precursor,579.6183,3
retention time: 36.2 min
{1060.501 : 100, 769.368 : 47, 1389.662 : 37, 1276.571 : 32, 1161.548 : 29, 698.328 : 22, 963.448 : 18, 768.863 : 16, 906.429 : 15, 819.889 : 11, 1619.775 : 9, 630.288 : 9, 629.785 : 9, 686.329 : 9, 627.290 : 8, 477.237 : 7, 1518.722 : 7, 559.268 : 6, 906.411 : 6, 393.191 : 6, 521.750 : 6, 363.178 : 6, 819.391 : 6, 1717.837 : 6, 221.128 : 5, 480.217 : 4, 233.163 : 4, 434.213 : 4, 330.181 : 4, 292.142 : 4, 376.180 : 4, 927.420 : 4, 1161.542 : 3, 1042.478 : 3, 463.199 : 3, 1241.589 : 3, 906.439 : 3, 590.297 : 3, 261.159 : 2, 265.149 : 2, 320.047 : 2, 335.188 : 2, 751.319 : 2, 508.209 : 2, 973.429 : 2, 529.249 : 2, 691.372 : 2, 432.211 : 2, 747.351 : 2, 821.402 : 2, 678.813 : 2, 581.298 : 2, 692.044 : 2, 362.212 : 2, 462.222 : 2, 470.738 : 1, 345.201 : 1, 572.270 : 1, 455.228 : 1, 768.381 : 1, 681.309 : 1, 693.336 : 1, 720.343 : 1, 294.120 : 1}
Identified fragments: 1060.50 [y10]; 769.37 [y7]; 1389.66 [y13]; 1276.57 [y12]; 1161.55 [y11]; 698.33 [y6]; 963.45 [y9]; 768.86 [y14²⁺]; 906.43 [y8]; 1619.78 [y15-H2O]; 630.29 [y12-H2O²⁺+i]; 629.79 [y12-H2O²⁺]; 686.33 [y13-H2O²⁺]; 627.29 [y5]; 477.24 [internal TFLD]; 1518.72 [y14-H2O]; 393.19 [y3]; 521.75 [y10-H2O²⁺]; 363.18 [internal PGHA]; 819.39 [y15²⁺]; 480.22 [y4]; 233.16 [internal FL-CO]; 434.21 [internal PGHAA]; 330.18 [b3-H2O]; 292.14 [internal PGH]; 376.18 [y7-H2O²⁺]; 1042.48 [y10-H2O]; 463.20 [y4-NH3]; 261.16 [internal FL]; 572.27 [y11-H2O²⁺]; 681.31 [y6-NH3]
Peptide matches:
1) VTFLDTPGHAAFSSMR - 0.70
2) VTFLDTPGHAAFSAM(+15.99)R - 0.20
Observed mass: 1735.833 Da

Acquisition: Species sampled: Caulobacter vibrioides NA1000. Experimental condition: strain: NA1000; material: whole cells. Enzymatic digestion was performed using trypsin. Instrument for these spectra: timsTOF Pro.